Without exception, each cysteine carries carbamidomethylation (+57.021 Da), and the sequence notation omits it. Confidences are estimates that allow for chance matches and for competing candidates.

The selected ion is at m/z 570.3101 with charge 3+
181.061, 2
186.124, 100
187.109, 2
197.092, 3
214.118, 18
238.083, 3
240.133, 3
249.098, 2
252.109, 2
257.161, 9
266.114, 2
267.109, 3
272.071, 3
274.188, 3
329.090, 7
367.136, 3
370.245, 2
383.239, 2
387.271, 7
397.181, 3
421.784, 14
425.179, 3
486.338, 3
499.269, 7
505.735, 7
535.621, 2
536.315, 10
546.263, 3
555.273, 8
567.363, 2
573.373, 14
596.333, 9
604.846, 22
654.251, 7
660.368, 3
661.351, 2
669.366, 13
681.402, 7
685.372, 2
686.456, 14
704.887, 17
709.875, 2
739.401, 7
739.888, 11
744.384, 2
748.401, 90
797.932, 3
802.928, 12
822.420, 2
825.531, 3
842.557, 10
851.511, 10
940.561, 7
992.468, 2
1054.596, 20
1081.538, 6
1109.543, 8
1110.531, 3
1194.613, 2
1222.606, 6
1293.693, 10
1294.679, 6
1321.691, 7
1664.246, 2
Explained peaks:
186.124 → a2
187.109 → int VS
197.092 → b2-NH3
214.118 → b2
249.098 → int EH-H2O
252.109 → int HN
257.161 → y2-NH3
267.109 → int EH
274.188 → y2
367.136 → int HND
370.245 → y3-NH3
387.271 → y3
421.784 → y7 2+
425.179 → b8-H2O 2+
486.338 → y4
499.269 → y13 3+
536.315 → y9 2+
573.373 → y5
596.333 → y10-NH3 2+
604.846 → y10 2+
660.368 → y11-H2O 2+
669.366 → y11 2+
686.456 → y6
704.887 → y12 2+
739.401 → y13-H2O 2+
739.888 → y13-NH3 2+
748.401 → y13 2+
797.932 → y14 2+
825.531 → y7-NH3
842.557 → y7
940.561 → y8-NH3
1054.596 → y9-NH3
Leading candidate: NVSAEHNDRISVIVR
P(correct): 99%
Chemical formula: C71H121N25O24
Error: +4.0 ppm
Bond coverage: 12 of 14
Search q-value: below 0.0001
Protein: C2 domain-containing protein (LMXM_14_1440, E9APZ2)
Organism: Leishmania mexicana
Precursor neutral mass: 1707.908 Da
Order taken from the database: N7-D8, V14-R15
Likely also present: ECGINALHVK, 2+, precursor 570.80. Ions: y3 383.239, y5 567.363, y6 681.402, y8 851.511

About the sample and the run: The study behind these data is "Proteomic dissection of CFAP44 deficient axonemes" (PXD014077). The sample is from Leishmania mexicana MHOM/GT/2001/U1103. Recorded for this sample: strain: MHOM/GT/2001/U1103 Cas9 T7; material: flagellar skeletons (axonemes) of promastigotes; genotype: parental (Cas9 T7); extract: detergent- and salt-insoluble flagellar skeleton fraction. Cleavage enzyme: trypsin. Data were collected with HCD fragmentation on Q Exactive.